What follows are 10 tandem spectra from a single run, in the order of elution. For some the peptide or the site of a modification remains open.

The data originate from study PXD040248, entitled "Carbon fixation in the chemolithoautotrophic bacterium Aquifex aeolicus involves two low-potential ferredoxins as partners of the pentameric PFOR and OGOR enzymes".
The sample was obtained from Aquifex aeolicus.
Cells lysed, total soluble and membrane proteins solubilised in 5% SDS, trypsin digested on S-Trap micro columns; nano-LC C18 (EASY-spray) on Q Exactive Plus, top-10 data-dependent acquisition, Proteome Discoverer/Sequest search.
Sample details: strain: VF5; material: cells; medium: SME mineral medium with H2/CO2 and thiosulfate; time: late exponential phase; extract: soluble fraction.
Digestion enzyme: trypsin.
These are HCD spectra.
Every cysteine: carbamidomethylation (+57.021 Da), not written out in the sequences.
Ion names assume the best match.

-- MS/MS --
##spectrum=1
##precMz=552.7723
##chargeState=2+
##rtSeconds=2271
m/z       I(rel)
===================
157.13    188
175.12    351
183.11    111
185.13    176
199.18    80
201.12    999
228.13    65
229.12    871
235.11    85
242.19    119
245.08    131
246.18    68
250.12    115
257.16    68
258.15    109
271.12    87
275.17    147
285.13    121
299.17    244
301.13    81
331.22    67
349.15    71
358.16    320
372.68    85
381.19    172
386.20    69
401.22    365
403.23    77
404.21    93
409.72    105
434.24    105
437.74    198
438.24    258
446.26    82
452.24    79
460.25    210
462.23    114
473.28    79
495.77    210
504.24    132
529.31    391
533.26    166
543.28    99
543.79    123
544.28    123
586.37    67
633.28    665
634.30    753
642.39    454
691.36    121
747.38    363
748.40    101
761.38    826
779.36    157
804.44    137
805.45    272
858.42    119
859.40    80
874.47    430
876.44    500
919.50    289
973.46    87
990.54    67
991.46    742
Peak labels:
- 275.17: y2 +QK
- 404.21: y3 +E
- 533.26: y4 +E
- 634.30: y5 +T
- 747.38: y6 +L
- 876.44: y7 +E
- 991.46: y8 +D
- 229.12: b2 +ID
- 358.16: b3 +E
- 257.16: y2-H2O
- 258.15: y2-NH3
- 386.20: y3-H2O
- 858.42: y7-H2O
- 859.40: y7-NH3
- 973.46: y8-H2O
- 201.12: a2
Peptide: IDELTEEQK
Est. probability: 99%
Source protein: Adenosylhomocysteinase (ahcY, O67240); Protein positions: 400-408

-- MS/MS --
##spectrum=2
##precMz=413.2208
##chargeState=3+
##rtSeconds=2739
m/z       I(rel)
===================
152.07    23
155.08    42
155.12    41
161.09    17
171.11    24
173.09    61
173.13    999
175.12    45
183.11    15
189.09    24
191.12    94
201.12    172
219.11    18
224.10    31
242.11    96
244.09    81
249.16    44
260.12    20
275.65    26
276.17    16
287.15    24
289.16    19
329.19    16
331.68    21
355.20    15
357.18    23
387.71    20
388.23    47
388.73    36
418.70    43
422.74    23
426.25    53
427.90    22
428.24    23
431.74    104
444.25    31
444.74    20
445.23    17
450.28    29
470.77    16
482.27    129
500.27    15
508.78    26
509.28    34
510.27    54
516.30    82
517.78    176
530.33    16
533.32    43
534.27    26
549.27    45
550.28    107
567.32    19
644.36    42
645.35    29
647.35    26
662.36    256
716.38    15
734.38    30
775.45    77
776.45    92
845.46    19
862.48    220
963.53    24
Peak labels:
- 175.12: y1 +R
- 276.17: y2 +T
- 550.28: y4 +HH
- 275.65: y4++
- 776.45: y6 +II
- 388.73: y6++
- 510.27: y8++ +DQ
- 219.11: b2 +AF
- 444.25: y7-NH3++
- 191.12: a2
Peptide: AFDQIIHHTR
Est. probability: 90%
Source protein: Glutamine-dependent NAD(+) synthetase (nadE, O67091); Protein positions: 65-74

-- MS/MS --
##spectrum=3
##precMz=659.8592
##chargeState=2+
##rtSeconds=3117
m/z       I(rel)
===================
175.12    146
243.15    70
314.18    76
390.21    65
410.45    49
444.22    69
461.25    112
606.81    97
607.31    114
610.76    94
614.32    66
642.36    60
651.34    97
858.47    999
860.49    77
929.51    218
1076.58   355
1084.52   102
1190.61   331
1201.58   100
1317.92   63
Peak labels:
- 175.12: y1 +R
- 858.47: y8
- 929.51: y9 +A
- 1076.58: y10 +F
- 1190.61: y11 +N
- 243.15: b2 +KN
- 390.21: b3 +F
- 461.25: b4 +A
- 444.22: b4-NH3
- 651.34: precursor-NH3++
Peptide: KNFAPSTGVIER
Est. probability: 90%
Source protein: Pyruvate carboxylase n-terminal domain (pycB, O67483); Protein positions: 345-356

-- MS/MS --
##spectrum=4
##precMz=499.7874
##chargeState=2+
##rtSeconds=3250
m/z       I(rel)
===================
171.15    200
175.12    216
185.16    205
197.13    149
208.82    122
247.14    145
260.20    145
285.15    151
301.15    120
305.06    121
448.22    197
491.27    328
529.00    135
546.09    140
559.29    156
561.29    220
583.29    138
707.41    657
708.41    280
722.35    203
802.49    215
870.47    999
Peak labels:
- 260.20: y2 +IK
- 707.41: y6
- 870.47: y7 +Y
- 559.29: b5-NH3
- 722.35: b6-NH3
- 491.27: precursor-NH3++
- 285.15: int GLN
- 448.22: int YGLN
Peptide: KYGLNYIK
Est. probability: 90%
Source protein: Succinate--CoA ligase [ADP-forming] subunit beta (sucC, O67546); Protein positions: 243-250

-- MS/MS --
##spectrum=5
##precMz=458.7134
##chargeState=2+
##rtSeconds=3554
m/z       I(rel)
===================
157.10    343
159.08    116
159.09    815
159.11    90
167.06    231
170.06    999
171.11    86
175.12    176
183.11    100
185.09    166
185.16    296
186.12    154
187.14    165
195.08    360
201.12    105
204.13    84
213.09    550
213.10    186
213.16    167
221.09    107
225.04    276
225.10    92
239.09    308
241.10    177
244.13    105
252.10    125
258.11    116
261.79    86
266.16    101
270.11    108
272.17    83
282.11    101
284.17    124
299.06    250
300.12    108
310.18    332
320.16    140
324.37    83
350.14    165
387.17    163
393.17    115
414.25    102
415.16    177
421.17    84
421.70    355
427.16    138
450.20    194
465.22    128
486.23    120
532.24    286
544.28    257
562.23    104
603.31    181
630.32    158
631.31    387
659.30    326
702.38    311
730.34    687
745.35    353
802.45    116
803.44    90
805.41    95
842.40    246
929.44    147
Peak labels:
- 310.18: y2 +YK
- 544.28: y4 +AY
- 659.30: y5 +D
- 730.34: y6 +A
- 450.20: precursor-NH3++
- 159.09: W immonium
Peptide: WADAYYK
Est. probability: 98%
Source protein: Phosphate-binding protein (pstS, O67815); Protein positions: 42-48

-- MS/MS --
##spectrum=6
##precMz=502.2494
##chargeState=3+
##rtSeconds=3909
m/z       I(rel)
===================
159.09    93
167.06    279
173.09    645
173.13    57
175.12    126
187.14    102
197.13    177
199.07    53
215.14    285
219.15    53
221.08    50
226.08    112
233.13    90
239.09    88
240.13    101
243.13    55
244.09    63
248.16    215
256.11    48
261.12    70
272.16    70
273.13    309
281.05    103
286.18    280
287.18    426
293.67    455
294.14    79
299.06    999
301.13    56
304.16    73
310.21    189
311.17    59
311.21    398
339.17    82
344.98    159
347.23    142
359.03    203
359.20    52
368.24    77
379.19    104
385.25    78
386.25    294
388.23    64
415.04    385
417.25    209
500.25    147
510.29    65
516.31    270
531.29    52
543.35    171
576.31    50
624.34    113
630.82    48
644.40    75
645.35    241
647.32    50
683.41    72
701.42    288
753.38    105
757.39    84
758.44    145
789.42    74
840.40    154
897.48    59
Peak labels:
- 248.16: y2 +TK
- 347.23: y3 +V
- 510.29: y4 +Y
- 624.34: y5 +N
- 753.38: y6 +E
- 840.40: y7 +S
- 240.13: b2-H2O
- 500.25: b4-H2O
- 647.32: b5-H2O
Peptide: EKPYFSENYVTK
Est. probability: 90%
Source protein: Mannose-1-phosphate guanyltransferase (mpg, O66933); Protein positions: 528-539

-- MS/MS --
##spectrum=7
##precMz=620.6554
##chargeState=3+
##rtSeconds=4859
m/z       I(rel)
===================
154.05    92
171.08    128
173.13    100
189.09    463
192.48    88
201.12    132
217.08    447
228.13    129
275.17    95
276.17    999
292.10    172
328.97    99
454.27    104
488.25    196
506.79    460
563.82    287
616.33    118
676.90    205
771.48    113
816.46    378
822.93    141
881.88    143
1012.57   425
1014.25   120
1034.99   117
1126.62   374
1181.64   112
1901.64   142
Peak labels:
- 276.17: y2 +TR
- 488.25: y4 +PD
- 816.46: y7 +TVK
- 1012.57: y9 +PV
- 506.79: y9++
- 1126.62: y10 +N
- 563.82: y10++
- 676.90: y12++ +II
- 217.08: b2 +SE
- 189.09: a2
- 173.13: int VT-CO
- 201.12: int VT
- 228.13: int IN
- 292.10: int SGM[Oxidation]
Peptide: SESGM[Oxidation]IINPVTVKPDTR
Est. probability: 90%
Source protein: Inosine-5'-monophosphate dehydrogenase (guaB, O67820); Protein positions: 92-108

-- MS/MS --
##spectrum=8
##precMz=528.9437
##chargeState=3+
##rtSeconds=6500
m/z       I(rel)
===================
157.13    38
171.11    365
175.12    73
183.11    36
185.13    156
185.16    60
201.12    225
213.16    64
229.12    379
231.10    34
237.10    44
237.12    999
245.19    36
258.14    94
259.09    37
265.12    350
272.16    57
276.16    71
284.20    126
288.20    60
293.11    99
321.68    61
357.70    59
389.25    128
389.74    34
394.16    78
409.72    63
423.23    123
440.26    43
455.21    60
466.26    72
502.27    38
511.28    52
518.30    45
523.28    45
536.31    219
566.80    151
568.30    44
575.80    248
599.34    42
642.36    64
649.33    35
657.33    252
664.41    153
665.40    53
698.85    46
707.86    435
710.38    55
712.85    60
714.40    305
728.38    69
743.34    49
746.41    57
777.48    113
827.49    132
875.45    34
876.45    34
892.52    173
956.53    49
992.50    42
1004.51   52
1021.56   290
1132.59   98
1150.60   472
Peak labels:
- 276.16: y2 +EK
- 423.23: y3 +F
- 536.31: y4 +L
- 664.41: y5 +K
- 777.48: y6 +L
- 389.25: y6++
- 892.52: y7 +D
- 1021.56: y8 +E
- 511.28: y8++
- 1150.60: y9 +E
- 575.80: y9++
- 657.33: y10++ +Y
- 707.86: y11++ +T
- 171.11: b2 +AV
- 272.16: b3 +T
- 258.14: y2-H2O
- 518.30: y4-H2O
- 502.27: y8-H2O++
- 1132.59: y9-H2O
- 566.80: y9-H2O++
- 698.85: y11-H2O++
- 183.11: int VT-H2O
- 201.12: int VT
- 229.12: int DL
- 231.10: int EE-CO
- 237.12: int TY-CO
- 259.09: int EE
- 265.12: int TY
- 293.11: int YE
- 394.16: int TYE
Peptide: AVTYEEDLKLFEK
Est. probability: 99%
Source protein: Reverse gyrase 1 (rgy1, O67037); Protein positions: 351-363

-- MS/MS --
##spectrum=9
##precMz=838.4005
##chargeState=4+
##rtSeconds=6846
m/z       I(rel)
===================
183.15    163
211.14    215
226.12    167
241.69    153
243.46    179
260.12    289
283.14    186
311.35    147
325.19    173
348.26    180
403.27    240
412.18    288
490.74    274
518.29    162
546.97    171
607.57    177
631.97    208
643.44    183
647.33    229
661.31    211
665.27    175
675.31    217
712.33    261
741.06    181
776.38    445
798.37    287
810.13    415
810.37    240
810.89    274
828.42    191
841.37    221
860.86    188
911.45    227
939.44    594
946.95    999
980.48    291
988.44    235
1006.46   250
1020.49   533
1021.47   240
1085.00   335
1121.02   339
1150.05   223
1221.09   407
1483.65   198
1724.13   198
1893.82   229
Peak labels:
- 403.27: y3 +KQK
- 518.29: y4 +D
- 647.33: y5 +E
- 776.38: y6 +E
- 939.44: y7 +Y
- 946.95: y15++
- 1020.49: y16++ +F
- 1085.00: y17++ +E
- 810.13: y28++++
- 211.14: b2 +LP
- 325.19: b3 +N
- 798.37: b8
- 911.45: b9 +I
- 1150.05: b21++
- 980.48: b10-H2O
- 183.15: a2
- 283.14: int PNA
- 412.18: int PNAE
- 712.33: int PQKNED
Peptide: LPNAEGESISLAEFPQKNEDEIYEEDKQK
Est. probability: 90%
Source protein: Valine--tRNA ligase (valS, O67411); Protein positions: 985-1013

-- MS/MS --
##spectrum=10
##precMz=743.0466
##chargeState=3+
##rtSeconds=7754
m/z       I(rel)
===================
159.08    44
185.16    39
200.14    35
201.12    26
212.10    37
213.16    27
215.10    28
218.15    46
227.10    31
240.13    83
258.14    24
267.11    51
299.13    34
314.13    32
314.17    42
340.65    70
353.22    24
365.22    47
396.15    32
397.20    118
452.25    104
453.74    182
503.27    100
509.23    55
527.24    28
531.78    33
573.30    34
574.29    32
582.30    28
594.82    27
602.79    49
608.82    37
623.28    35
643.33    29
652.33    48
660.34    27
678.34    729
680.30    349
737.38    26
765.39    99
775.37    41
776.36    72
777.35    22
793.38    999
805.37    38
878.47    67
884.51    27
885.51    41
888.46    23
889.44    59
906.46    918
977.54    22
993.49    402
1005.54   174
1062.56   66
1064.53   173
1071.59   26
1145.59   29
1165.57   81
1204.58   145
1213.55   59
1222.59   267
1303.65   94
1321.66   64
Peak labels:
- 218.15: y2 +AK
- 365.22: y3 +F
- 452.25: y4 +S
- 678.34: y6 +PE
- 993.49: y9 +SLD
- 1064.53: y10 +A
- 1165.57: y11 +T
- 1222.59: y12 +G
- 267.11: b2 +HE
- 396.15: b3 +E
- 509.23: b4 +I
- 623.28: b5 +N
- 680.30: b6 +G
- 340.65: b6++
- 793.38: b7 +L
- 397.20: b7++
- 906.46: b8 +L
- 453.74: b8++
- 1005.54: b9 +V
- 503.27: b9++
- 1062.56: b10 +G
- 531.78: b10++
- 582.30: b11++ +T
- 1321.66: b13 +AS
- 200.14: y2-H2O
- 201.12: y2-NH3
- 660.34: y6-H2O
- 574.29: y11-H2O++
- 1204.58: y12-H2O
- 602.79: y12-H2O++
- 775.37: b7-H2O
- 776.36: b7-NH3
- 889.44: b8-NH3
- 1145.59: b11-H2O
- 573.30: b11-H2O++
- 608.82: b12-H2O++
- 1303.65: b13-H2O
- 652.33: b13-H2O++
- 765.39: a7
- 878.47: a8
- 977.54: a9
- 737.38: precursor-NH3+++
- 159.08: int GT
- 185.16: int LV-CO
- 213.16: int LV
- 227.10: int PE
- 240.13: int VGT-H2O
- 258.14: int VGT
- 314.13: int PES
Peptide: HEEINGLLVGTASLDPESFAK
Est. probability: 80%
Not ruled out: HEEINGLLVGTASDLPESFAK [20%]
These differ by one swap of neighbours.